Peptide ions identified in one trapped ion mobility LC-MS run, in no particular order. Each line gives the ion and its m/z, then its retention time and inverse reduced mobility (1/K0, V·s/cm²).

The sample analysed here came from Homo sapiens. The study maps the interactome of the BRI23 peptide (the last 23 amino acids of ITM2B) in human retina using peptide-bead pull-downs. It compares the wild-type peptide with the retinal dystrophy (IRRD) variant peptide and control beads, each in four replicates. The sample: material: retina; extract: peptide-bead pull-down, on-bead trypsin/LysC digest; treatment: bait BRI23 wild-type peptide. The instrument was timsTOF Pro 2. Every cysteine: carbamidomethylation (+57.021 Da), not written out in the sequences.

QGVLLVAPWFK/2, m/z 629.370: 41.9 min, 1/K0 0.969
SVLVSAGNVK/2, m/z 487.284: 14.2 min, 1/K0 0.835
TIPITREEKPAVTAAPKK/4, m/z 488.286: 11.4 min, 1/K0 0.802
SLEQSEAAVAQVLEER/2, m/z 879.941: 37.7 min, 1/K0 1.108
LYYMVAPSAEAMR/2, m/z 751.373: 30.4 min, 1/K0 1.031
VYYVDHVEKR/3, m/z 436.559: 10.2 min, 1/K0 0.763
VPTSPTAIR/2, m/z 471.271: 13.0 min, 1/K0 0.785
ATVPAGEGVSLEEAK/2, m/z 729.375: 18.8 min, 1/K0 1.009
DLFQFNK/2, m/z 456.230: 29.7 min, 1/K0 0.784
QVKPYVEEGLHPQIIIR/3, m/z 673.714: 28.0 min, 1/K0 0.977
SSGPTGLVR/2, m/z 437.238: 11.6 min, 1/K0 0.774
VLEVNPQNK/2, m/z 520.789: 11.4 min, 1/K0 0.874
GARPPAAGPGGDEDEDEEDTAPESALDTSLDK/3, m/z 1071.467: 23.7 min, 1/K0 1.133
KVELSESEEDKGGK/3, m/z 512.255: 6.7 min, 1/K0 0.788
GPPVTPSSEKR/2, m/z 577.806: 6.5 min, 1/K0 0.858
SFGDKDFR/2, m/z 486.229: 11.6 min, 1/K0 0.836
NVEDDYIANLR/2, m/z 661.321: 27.7 min, 1/K0 0.963
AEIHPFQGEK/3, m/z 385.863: 11.8 min, 1/K0 0.757
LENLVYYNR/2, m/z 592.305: 22.1 min, 1/K0 0.921
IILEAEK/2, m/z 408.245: 14.5 min, 1/K0 0.759
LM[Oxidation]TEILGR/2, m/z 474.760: 18.7 min, 1/K0 0.815
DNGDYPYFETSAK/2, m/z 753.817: 23.1 min, 1/K0 1.012
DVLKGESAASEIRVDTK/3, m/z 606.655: 17.9 min, 1/K0 0.922
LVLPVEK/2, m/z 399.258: 22.3 min, 1/K0 0.752
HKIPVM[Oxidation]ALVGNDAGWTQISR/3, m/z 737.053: 29.7 min, 1/K0 0.903
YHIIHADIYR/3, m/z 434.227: 16.5 min, 1/K0 0.807
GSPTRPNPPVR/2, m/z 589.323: 8.0 min, 1/K0 0.870
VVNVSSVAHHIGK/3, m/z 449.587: 15.3 min, 1/K0 0.765
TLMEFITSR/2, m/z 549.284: 34.5 min, 1/K0 0.858
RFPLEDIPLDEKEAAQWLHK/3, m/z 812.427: 38.1 min, 1/K0 1.026
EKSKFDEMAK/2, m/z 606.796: 8.1 min, 1/K0 0.905
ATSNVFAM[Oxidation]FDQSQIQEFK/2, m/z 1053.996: 41.2 min, 1/K0 1.206
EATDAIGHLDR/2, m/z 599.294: 13.4 min, 1/K0 0.919
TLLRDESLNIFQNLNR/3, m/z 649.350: 36.8 min, 1/K0 0.921
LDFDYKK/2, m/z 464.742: 15.2 min, 1/K0 0.799
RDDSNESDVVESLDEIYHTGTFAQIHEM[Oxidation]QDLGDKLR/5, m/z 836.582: 41.2 min, 1/K0 1.041